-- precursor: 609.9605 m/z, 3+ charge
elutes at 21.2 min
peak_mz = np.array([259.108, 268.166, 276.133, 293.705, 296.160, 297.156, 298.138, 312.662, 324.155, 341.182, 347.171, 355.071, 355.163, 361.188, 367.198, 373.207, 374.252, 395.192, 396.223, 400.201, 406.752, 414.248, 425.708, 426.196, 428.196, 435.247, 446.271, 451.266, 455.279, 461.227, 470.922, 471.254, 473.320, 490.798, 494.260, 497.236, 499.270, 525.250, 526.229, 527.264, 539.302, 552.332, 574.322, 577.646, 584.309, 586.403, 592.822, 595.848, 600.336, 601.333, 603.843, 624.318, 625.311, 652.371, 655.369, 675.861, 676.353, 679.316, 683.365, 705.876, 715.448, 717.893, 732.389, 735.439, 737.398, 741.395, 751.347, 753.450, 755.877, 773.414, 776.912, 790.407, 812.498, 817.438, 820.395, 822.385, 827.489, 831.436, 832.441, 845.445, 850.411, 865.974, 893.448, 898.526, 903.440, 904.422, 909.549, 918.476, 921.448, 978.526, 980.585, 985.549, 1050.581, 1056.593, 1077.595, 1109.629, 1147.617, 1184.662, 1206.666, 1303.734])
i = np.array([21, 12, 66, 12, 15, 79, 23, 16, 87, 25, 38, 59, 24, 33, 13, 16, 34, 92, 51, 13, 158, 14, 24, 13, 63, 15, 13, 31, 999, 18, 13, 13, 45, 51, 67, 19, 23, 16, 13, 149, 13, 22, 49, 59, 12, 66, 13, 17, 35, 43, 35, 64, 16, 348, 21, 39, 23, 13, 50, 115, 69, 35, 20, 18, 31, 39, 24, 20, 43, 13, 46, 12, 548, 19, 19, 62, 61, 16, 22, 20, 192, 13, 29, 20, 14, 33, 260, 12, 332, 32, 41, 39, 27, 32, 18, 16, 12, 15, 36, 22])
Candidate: STEC[Carbamidomethyl]C[Carbamidomethyl]LVQIHGPELGK, fairly high, 90%
Molecular formula: C76H126N22O26S2 | Theoretical neutral mass: 1826.8655 Da | Bonds covered: 8 of 15 | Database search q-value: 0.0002 | Observed mass: 1826.860 Da
Identified fragments: y10(2+) 539.30, y11(2+) 595.85, y6 600.34, y12(2+) 675.86, y7 737.40, y13(2+) 755.88, y14(2+) 820.40, y9 978.53, y10 1077.60
Likely co-fragmented peptide: VPAQMPPEAPPELVAKR [z=3] - b3 268.17, y3 374.25, b4 396.22, y4 473.32, b5 527.26, y5 586.40, b6 624.32, y6 715.45, y7 812.50, b8 850.41, y8 909.55, b9 921.45, y9 980.59, y10 1109.63, y12 1303.73

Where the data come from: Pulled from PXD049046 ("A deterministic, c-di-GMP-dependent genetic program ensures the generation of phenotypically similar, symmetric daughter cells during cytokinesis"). Biological source: Myxococcus xanthus. Experimental condition: material: cells; treatment: biotin 100 µM and cephalexin 35 µg/ml; time: 4 h; medium: 1% CTT liquid medium; extract: streptavidin enrichment of biotinylated proteins, on-bead tryptic digest. Digestion enzyme: trypsin. Fragmentation by HCD; spectra measured on Orbitrap Exploris 480.